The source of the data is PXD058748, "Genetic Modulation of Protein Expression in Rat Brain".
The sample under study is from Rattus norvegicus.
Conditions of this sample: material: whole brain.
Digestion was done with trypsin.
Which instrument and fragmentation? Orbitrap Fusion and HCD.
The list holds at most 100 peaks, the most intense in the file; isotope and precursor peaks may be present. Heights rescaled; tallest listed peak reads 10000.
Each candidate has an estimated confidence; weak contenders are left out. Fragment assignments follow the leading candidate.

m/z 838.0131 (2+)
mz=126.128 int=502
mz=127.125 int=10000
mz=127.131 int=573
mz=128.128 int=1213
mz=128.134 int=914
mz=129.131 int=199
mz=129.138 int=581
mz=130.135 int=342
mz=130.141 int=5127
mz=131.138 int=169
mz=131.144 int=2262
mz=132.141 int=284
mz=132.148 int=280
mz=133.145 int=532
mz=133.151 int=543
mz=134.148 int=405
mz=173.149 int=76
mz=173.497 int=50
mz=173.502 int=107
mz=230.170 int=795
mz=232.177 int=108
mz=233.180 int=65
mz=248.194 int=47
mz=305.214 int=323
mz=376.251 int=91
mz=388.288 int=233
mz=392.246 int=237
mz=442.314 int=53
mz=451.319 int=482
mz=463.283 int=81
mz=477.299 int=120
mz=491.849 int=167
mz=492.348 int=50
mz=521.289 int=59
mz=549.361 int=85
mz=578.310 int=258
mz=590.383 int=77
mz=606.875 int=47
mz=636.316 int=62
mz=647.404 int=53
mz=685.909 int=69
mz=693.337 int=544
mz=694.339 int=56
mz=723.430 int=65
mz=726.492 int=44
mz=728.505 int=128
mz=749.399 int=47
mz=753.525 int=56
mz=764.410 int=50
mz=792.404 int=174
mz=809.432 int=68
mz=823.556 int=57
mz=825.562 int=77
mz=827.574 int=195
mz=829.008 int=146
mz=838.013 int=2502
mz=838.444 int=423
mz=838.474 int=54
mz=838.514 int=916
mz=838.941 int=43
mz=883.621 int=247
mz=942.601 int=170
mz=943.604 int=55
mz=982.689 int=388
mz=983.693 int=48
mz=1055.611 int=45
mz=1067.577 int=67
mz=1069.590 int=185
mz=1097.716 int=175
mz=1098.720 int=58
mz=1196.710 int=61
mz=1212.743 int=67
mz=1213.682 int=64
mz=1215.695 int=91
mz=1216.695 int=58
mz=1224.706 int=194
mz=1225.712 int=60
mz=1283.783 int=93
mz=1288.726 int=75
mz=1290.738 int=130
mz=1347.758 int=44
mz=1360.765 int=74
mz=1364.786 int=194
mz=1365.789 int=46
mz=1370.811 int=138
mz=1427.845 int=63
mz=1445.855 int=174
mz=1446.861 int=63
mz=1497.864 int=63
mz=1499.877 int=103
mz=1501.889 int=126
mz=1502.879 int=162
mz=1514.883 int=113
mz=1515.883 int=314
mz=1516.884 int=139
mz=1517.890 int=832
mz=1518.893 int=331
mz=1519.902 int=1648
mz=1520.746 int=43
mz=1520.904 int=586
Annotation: y1+ +K[+304.2071] = 451.319, y2+ +K[+304.2071] = 883.621, y3+ +V = 982.689, y4+ +D = 1097.716, y4++ = 549.361, y5+ +D = 1212.743, y5++ = 606.875, y6+ +A = 1283.783, b1+ +[+304.2071]-S = 392.246, b2+ +A = 463.283, b3+ +D = 578.310, b4+ +D = 693.337, b5+ +V = 792.404, b6+ +K[+304.2071] = 1224.706, a5+ = 764.410, a6+ = 1196.710, prec-H2O++ = 829.008, prec++ = 838.013, internal-DVK[+304.2071] = 647.404, whole tag = 305.214, tag reporter = 126.128, tag reporter = 127.125, tag reporter = 127.131, tag reporter = 128.128, tag reporter = 128.134, tag reporter = 129.131, tag reporter = 129.138, tag reporter = 130.135, tag reporter = 130.141, tag reporter = 131.138, tag reporter = 131.144, tag reporter = 132.141, tag reporter = 132.148, tag reporter = 133.145, tag reporter = 133.151, tag reporter = 134.148, b4+ isotope = 694.339, prec++ isotope = 838.514, y3+ isotope = 983.693, y4+ isotope = 1098.720, b6+ isotope = 1225.712
ID: [+304.2071]-SADDVK[+304.2071]K[+304.2071] [99%]
Modified residues: a TMTpro tag on the N-terminus, a TMTpro tag on K6 and a TMTpro tag on K7; Molecular formula: C55[13C]21H130N12[15N]6O22; Precursor mass error: -1.0 ppm; Bonds covered: 6 of 6; Precursor neutral mass: 1674.012 Da